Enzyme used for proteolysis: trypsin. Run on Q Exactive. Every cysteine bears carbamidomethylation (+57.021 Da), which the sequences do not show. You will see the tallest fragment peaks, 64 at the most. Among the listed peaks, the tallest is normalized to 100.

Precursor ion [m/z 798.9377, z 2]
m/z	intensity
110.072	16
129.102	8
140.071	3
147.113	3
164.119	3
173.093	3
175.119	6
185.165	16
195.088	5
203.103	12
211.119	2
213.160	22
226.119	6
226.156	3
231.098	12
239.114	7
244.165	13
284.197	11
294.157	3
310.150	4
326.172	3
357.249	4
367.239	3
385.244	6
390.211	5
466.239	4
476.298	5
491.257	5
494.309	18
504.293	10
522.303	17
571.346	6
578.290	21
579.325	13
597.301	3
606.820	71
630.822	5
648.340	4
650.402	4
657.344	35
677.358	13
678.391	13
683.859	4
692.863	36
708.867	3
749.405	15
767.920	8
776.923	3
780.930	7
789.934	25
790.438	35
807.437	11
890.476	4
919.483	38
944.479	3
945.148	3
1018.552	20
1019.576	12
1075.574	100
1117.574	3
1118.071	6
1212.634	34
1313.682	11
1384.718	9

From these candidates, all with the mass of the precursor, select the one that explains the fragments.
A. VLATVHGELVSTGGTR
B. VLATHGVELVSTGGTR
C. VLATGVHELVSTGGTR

Best fit: B

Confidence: very strong, 99%
Identified fragments:
mz,ion
110.072,imm(H)
173.093,int AT
175.119,y_1
185.165,a_2
195.088,int HG
211.119,int TH-CO
213.160,b_2
239.114,int TH
284.197,b_3
294.157,int HGV
310.150,int ATH
357.249,a_4
385.244,b_4
390.211,y_4
491.257,y_5
494.309,a_5
504.293,b_5-H2O
522.303,b_5
578.290,y_6
579.325,b_6
606.820,y_12^2+
648.340,y_13-H2O^2+
650.402,a_7
657.344,y_13^2+
677.358,y_7
678.391,b_7
683.859,y_14-H2O^2+
692.863,y_14^2+
749.405,y_15^2+
789.934,prec-H2O^2+
790.438,y_8
807.437,b_8
919.483,y_9
1018.552,y_10
1075.574,y_11
1212.634,y_12
1313.682,y_13
1384.718,y_14